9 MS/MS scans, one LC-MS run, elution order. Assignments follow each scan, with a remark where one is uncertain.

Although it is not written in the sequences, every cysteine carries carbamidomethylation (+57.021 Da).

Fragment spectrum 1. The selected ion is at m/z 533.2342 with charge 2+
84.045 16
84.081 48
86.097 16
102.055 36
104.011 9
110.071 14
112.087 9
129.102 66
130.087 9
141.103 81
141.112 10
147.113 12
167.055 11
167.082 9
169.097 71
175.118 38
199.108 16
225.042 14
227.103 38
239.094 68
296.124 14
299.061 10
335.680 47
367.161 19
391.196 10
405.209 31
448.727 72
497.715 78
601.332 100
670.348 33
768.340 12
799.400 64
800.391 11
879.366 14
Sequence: APES[+79.9663]PVTER - almost certain
Peak annotations:
84.045 16 immonium E-18
84.081 48 n/a
86.097 16 n/a
102.055 36 immonium E
104.011 9 n/a
110.071 14 n/a
112.087 9 immonium R-17
129.102 66 n/a
130.087 9 n/a
141.103 81 a2
141.112 10 n/a
147.113 12 n/a
167.055 11 n/a
167.082 9 n/a
169.097 71 b2
175.118 38 y1
199.108 16 PE-28 internal
225.042 14 n/a
227.103 38 PE internal
239.094 68 n/a
296.124 14 n/a
299.061 10 n/a
335.680 47 y6-98(2+)
367.161 19 b4-98
391.196 10 n/a
405.209 31 y3
448.727 72 y8-98(2+)
497.715 78 y8(2+)
601.332 100 y5
670.348 33 y6-98
768.340 12 n/a
799.400 64 y7-98
800.391 11 n/a
879.366 14 y7-18

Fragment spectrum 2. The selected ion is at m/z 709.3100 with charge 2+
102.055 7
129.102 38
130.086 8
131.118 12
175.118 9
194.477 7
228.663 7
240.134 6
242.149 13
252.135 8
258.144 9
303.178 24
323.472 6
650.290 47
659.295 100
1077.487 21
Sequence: no reliable match

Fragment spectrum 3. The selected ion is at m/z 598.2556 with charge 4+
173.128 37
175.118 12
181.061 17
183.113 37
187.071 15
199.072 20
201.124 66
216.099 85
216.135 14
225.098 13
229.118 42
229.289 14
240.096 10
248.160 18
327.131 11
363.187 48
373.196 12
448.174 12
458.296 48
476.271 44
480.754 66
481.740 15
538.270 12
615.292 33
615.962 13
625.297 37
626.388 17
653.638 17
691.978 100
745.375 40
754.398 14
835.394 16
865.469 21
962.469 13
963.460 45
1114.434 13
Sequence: unidentified

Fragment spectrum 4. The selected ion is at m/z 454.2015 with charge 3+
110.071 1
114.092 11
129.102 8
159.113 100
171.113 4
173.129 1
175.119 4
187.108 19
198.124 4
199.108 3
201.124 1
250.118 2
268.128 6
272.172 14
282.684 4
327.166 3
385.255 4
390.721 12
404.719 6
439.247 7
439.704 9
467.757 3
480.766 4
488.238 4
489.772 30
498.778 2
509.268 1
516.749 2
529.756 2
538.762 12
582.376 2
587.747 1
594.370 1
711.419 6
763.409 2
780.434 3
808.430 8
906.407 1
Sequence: SVTPS[+79.9663]EKS[+79.9663]LPR - highly likely; alternatively SVT[+79.9663]PSEKS[+79.9663]LPR - less likely
The fragments leave the site open.
Peak annotations, taking the likeliest candidate:
110.071 1 n/a
114.092 11 n/a
129.102 8 n/a
159.113 100 a2
171.113 4 TP-28 internal
173.129 1 VT-28 internal
175.119 4 y1
187.108 19 b2
198.124 4 n/a
199.108 3 TP internal
201.124 1 VT internal
250.118 2 n/a
268.128 6 n/a
272.172 14 y2
282.684 4 n/a
327.166 3 n/a
385.255 4 y3
390.721 12 n/a
404.719 6 n/a
439.247 7 n/a
439.704 9 n/a
467.757 3 n/a
480.766 4 n/a
488.238 4 y8-98(2+)
489.772 30 n/a
498.778 2 n/a
509.268 1 n/a
516.749 2 n/a
529.756 2 n/a
538.762 12 y9-98(2+)
582.376 2 y5-98
587.747 1 y9(2+)
594.370 1 n/a
711.419 6 y6-98
763.409 2 n/a
780.434 3 n/a
808.430 8 n/a
906.407 1 n/a

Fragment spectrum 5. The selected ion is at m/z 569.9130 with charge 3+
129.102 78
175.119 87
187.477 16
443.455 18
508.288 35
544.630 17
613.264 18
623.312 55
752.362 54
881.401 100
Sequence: SSKSNS[+79.9663]GVEEDSFVR - less likely; alternatively SSKS[+79.9663]NSGVEEDSFVR - less likely; alternatively S[+79.9663]SKSNSGVEEDSFVR - less likely; alternatively SS[+79.9663]KSNSGVEEDSFVR - less likely
The fragments leave the site open.
Peak annotations, taking the likeliest candidate:
129.102 78 n/a
175.119 87 y1
187.477 16 n/a
443.455 18 n/a
508.288 35 y4
544.630 17 n/a
613.264 18 n/a
623.312 55 y5
752.362 54 y6
881.401 100 y7

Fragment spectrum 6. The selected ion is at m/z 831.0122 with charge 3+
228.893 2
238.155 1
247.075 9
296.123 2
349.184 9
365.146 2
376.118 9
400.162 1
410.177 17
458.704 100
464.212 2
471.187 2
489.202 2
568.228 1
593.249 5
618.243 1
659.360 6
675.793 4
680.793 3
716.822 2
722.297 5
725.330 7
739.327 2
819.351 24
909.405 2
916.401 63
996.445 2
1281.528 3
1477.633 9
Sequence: MDELEKYSSES[+79.9663]PVPPEEDSSR - more likely than not; alternatively MDELEKYSS[+79.9663]ESPVPPEEDSSR - less likely
The fragments leave the site open.
Peak annotations, taking the likeliest candidate:
228.893 2 n/a
238.155 1 n/a
247.075 9 b2
296.123 2 n/a
349.184 9 y3
365.146 2 n/a
376.118 9 b3
400.162 1 n/a
410.177 17 y7(2+)
458.704 100 y8(2+)
464.212 2 y4
471.187 2 b4-18
489.202 2 b4
568.228 1 PPEED internal
593.249 5 y5
618.243 1 b5
659.360 6 n/a
675.793 4 n/a
680.793 3 n/a
716.822 2 n/a
722.297 5 y6
725.330 7 n/a
739.327 2 b13-98(2+)
819.351 24 y7
909.405 2 b7
916.401 63 y8
996.445 2 b8
1281.528 3 b11-98
1477.633 9 n/a

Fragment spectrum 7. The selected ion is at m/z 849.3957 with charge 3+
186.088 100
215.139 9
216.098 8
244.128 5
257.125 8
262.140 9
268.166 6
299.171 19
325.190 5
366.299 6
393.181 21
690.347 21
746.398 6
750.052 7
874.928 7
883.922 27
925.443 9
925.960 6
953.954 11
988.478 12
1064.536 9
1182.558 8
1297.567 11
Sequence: no confident match

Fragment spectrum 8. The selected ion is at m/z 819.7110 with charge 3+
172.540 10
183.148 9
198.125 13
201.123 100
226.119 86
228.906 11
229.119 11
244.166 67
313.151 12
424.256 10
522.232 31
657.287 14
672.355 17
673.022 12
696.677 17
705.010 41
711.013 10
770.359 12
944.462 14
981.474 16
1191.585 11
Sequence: DIPQSSADALTS[+79.9663]PITTKEPT[+79.9663]PK - less likely; alternatively DIPQS[+79.9663]SADALTSPITTKEPT[+79.9663]PK - less likely; alternatively DIPQSS[+79.9663]ADALTSPITTKEPT[+79.9663]PK - less likely; alternatively DIPQSSADALT[+79.9663]SPITTKEPT[+79.9663]PK - less likely
The fragments leave the site open.
Peak annotations, taking the likeliest candidate:
172.540 10 n/a
183.148 9 n/a
198.125 13 PQ-28 internal
201.123 100 a2
226.119 86 PQ internal
228.906 11 n/a
229.119 11 b2
244.166 67 y2
313.151 12 PQS internal
424.256 10 y4-98
522.232 31 y4
657.287 14 n/a
672.355 17 n/a
673.022 12 n/a
696.677 17 n/a
705.010 41 n/a
711.013 10 n/a
770.359 12 n/a
944.462 14 n/a
981.474 16 y8
1191.585 11 y10

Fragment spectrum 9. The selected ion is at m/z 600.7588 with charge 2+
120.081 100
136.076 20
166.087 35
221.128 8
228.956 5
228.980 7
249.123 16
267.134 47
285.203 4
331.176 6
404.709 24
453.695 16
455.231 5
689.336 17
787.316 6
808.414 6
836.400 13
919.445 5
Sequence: no reliable match

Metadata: organism=Caenorhabditis elegans. Young adult worms sonicated in PTS buffer; biotinylated proteins enriched on streptavidin agarose; reduced, alkylated, trypsin digested, detergent removed, C18 desalted. The sample: material: whole animals, neuronal proteins labelled by TurboID; genotype: pan-neuronal pkc-1(A160E) gain of function; pan-neuronal TurboID; time: young adult; extract: streptavidin-enriched proteins, phosphopeptides. Enzymatic digestion was performed using trypsin. Acquisition details: instrument Q Exactive HF, fragmentation HCD.